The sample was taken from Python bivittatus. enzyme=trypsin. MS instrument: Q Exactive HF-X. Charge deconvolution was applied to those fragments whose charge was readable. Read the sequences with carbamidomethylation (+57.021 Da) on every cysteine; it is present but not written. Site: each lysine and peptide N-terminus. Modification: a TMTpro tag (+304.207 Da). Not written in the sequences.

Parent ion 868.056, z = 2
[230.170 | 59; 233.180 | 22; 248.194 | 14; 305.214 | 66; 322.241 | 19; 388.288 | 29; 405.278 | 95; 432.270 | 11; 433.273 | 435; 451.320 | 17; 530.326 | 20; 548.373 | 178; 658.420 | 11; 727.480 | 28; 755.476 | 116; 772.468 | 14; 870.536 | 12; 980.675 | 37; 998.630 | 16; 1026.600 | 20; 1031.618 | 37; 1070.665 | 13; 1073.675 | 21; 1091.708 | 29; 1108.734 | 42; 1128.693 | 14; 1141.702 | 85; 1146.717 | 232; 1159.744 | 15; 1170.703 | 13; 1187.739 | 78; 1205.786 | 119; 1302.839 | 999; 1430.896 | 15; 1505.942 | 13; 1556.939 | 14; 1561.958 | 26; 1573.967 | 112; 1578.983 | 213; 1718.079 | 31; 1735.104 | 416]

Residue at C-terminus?
Lysine, written K.

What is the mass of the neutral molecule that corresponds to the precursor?
1734.097 Da, where the mass equals 2 times (m/z − 1.00728).

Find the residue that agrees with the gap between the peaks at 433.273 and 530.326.
The peaks are 97.053 apart, matching proline (P) with residue mass 97.053.

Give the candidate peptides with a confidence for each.
QPPQKPK
How sure: 99%

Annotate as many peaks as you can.
cleaved tag (305.214), a1 (405.278), b1 (433.273), y1 (451.320), b2 (530.326), y2 (548.373), PQK internal (658.420), PPQK internal (755.476), y3 (980.675), y4-17 (1091.708), y4 (1108.734), a5 (1159.744), b5-17 (1170.703), b5 (1187.739), y5 (1205.786), y6 (1302.839), p (1735.104)

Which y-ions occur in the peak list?
y1, y2, y3, y4, y5 and y6.